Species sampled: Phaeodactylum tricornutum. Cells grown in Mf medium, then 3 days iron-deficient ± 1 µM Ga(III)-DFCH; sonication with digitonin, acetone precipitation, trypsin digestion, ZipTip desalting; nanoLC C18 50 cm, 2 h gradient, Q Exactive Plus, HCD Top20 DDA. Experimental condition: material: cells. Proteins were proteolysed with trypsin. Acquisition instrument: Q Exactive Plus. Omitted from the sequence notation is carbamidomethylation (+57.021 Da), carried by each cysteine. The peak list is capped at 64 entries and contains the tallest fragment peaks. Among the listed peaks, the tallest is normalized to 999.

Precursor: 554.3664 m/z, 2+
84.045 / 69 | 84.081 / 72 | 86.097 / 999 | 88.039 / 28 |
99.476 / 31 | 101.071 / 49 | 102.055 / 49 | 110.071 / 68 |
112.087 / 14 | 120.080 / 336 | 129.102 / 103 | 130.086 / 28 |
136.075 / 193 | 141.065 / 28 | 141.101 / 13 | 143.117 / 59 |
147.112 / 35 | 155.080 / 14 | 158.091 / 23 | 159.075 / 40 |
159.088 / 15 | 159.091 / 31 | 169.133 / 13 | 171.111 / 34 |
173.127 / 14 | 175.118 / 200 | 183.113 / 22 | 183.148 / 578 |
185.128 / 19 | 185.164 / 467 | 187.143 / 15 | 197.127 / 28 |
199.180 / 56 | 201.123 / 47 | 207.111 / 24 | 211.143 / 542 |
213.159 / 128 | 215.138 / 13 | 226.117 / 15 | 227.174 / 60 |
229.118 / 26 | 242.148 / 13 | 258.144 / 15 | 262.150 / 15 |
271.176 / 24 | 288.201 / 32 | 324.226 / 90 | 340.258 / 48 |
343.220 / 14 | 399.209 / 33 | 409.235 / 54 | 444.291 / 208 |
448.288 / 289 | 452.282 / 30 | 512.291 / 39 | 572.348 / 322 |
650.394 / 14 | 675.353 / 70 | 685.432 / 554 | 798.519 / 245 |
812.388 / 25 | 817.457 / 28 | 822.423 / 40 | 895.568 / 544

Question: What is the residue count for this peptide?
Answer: Its length is 10 residues.

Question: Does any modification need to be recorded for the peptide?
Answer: No, none to report.

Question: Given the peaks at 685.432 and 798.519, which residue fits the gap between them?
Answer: A residue mass of 113.084, that of leucine or isoleucine (L/I), matches the observed gap of 113.087.

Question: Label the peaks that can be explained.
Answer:
175.118 y1
288.201 y2
444.291 y4
572.348 y5
685.432 y6
343.220 y6++
798.519 y7
895.568 y8
448.288 y8++
213.159 b2
158.091 y1-NH3
271.176 y2-NH3
185.164 a2
169.133 internal VP-CO
183.148 internal PL-CO
197.127 internal VP
199.180 internal LI-CO
211.143 internal PL
227.174 internal LI
242.148 internal IQ
324.226 internal PLI
452.282 internal PLIQ
84.045 Imm-Q-NH3
86.097 Imm-L/I
101.071 Imm-Q
112.087 Imm-R-NH3

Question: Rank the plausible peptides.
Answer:
* IVPLIQGVLR: 99%